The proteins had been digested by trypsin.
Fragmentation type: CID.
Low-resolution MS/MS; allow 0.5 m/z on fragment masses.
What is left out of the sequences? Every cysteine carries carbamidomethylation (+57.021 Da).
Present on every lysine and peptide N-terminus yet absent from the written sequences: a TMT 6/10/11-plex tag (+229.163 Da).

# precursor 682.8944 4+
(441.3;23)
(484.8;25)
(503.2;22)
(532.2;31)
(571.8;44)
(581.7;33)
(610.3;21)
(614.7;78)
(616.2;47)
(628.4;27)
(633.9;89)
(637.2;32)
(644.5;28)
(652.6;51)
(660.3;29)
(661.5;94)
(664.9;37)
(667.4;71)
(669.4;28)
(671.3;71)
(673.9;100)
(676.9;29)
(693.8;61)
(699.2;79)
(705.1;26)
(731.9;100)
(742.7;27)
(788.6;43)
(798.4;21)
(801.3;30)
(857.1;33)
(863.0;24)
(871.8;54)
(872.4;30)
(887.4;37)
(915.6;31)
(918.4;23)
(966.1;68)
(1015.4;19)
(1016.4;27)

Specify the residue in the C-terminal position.
It is arginine (R).

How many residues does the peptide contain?
23 residues in total.

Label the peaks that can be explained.
731.9  b12^2
633.9  y11^2
614.7  b15^3
667.4  b11^2 or b17^3
966.1  y17^2
871.8  y15^2
616.2  y5
571.8  b14^3
788.6  b13^2
887.4  y8
857.1  b14^2
581.7  y15^3
915.6  y16^2
644.5  y17^3
628.4  b4
1016.4  y9
742.7  b19^3
705.1  b18^3
863.0  y15-H2O^2
503.2  y4
610.3  b4-H2O
798.4  b6
1015.4  y18^2

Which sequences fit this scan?
ALLTAVTSPHIEIHEGTILQTVR
Certainty: 99%

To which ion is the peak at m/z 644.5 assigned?
m/z 644.5 is y17^3: the last 17 residues (TSPHIEIHEGTILQTVR), charge 3+.